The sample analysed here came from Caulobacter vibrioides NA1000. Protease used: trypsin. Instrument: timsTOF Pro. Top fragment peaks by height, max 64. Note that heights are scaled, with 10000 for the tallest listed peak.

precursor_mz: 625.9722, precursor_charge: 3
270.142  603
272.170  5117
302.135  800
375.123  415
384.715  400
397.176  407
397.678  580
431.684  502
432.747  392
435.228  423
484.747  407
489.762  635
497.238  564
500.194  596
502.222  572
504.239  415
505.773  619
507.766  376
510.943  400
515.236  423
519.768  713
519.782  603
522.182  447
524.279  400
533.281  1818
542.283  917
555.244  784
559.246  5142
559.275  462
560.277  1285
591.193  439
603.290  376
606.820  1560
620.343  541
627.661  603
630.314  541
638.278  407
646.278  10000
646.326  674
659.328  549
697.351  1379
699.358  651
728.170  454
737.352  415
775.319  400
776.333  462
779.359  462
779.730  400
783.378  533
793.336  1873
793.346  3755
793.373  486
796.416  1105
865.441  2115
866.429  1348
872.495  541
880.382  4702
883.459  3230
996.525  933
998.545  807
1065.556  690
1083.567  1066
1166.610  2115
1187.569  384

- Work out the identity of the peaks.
  y2 272.170, internal-DVS 302.135, y7^2 397.176, y8-H2O^2 431.684, b10-H2O^2 489.762, y9^2 497.238, y4 502.222, b11-H2O^2 533.281, b11^2 542.283, internal-PDGADV 555.244, y5 559.246, b12-H2O^2 606.820, y6 646.278, b13^2 659.328, b7 697.351, y7-NH3 776.333, y7 793.346, b8 796.416, b9-H2O 865.441, b9-NH3 866.429, y8 880.382, b9 883.459, b10 996.525, b11-H2O 1065.556, b11 1083.567

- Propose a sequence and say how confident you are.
  KLPDGADVSLSFSGDDPR
ID confidence: firm
Could also be: none in contention

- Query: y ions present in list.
  y2, y4, y5, y6, y7, y8 and y9.

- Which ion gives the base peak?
  Ion y6 is the peak at m/z 646.278: the last 6 residues (SGDDPR), charge 1+.